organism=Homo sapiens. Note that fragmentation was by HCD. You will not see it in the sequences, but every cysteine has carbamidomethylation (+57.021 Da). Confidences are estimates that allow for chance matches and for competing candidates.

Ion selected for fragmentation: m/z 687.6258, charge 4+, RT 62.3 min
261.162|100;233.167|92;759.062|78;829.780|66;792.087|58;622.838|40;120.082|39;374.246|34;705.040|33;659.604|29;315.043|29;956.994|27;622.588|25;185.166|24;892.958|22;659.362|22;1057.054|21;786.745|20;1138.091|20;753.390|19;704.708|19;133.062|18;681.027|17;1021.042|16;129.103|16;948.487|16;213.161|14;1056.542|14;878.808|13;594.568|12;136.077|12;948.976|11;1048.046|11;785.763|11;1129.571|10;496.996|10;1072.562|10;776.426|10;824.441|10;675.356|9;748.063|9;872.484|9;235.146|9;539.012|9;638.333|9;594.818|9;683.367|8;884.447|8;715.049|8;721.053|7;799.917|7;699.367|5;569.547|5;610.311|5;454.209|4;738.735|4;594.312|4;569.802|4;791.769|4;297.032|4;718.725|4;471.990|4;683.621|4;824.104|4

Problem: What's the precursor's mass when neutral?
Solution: Neutral mass: 2746.474 Da; formula: (m/z − 1.00728) × 4.

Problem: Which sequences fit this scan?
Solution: LFLVYAKQWWREYLQIRPSHN
Posterior probability: 0.99

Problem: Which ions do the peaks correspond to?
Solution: Imm-F 120.082, y1 133.062, Imm-Y 136.077, int(LV-CO) 185.166, int(LV) 213.161, a2 233.167, b2 261.162, b3 374.246, y4 454.209, y18^4+ 594.312, y5 610.311, y19^4+ 622.588, y19^4+ iso1 622.838, y14^3+ 638.333, b10-H2O^2+ 659.362, y15^3+ 681.027, parent-NH3^4+ 683.367, parent-NH3^4+ iso1 683.621, y16^3+ 704.708, y16^3+ iso1 705.040, y17^3+ 759.062, y18^3+ 792.087, y12^2+ 799.917, y19^3+ 829.780, b20^3+ 872.484, y20^3+ 878.808, y13-NH3^2+ 884.447, y13^2+ 892.958, y14-NH3^2+ 948.487, y14^2+ 956.994, y15^2+ 1021.042, y16-NH3^2+ 1048.046, y16^2+ 1056.542, y17-NH3^2+ 1129.571, y17^2+ 1138.091